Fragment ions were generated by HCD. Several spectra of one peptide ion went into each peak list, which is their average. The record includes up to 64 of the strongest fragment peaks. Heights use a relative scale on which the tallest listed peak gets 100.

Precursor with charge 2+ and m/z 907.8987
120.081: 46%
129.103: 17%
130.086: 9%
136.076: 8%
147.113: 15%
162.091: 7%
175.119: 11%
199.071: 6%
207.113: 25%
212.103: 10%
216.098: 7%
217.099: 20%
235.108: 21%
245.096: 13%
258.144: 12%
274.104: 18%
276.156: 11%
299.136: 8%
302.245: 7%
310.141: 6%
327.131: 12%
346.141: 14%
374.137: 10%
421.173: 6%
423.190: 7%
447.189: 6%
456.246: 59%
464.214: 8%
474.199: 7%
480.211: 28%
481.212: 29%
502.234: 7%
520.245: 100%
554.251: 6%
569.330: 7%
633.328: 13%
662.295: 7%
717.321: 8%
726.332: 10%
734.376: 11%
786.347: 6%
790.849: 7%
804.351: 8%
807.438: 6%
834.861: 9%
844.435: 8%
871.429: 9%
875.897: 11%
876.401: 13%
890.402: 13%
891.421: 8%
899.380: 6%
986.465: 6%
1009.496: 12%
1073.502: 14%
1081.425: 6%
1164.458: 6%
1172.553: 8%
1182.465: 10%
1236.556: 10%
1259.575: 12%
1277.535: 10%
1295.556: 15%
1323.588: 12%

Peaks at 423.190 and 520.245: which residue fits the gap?
The two peaks differ by 97.055; this matches proline (P), residue mass 97.053.

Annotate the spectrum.
147.11 y1+, 276.16 y2+, 423.19 y3+, 520.25 y4+, 633.33 y5+, 734.38 y6+, 871.43 y7+, 986.47 y8+, 1073.50 y9+, 1236.56 y10+, 1323.59 y11+, 662.30 y11++, 726.33 y13++, 790.85 y14++, 235.11 b2+, 421.17 b4+, 1081.43 b10+, 1182.47 b11+, 1295.56 b12+, 129.10 y1-H2O+, 130.09 y1-NH3+, 258.14 y2-H2O+, 456.25 y4-CH4SO+, 502.23 y4-H2O+, 569.33 y5-CH4SO+, 807.44 y7-CH4SO+, 1009.50 y9-CH4SO+, 1172.55 y10-CH4SO+, 1259.58 y11-CH4SO+, 217.10 b2-H2O+, 346.14 b3-H2O+, 474.20 b5-H2O+, 1164.46 b11-H2O+, 1277.54 b12-H2O+, 207.11 a2+, 875.90 p-CH4SO++, 899.38 p-NH3++, 216.10 int(GAS), 245.10 int(PM[Oxidation]), 274.10 int(SEG), 374.14 int(PM[Oxidation]E), 120.08 F immonium, 136.08 Y immonium, 876.40 p-CH4SO++ isotope

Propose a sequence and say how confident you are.
FSEGASYSDHTLPM[Oxidation]EK
Confidence: firm

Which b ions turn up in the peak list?
b2, b4, b10, b11 and b12.

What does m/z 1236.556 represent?
Peak at m/z 1236.556, assigned y10+: the last 10 residues (YSDHTLPMEK), charge 1+.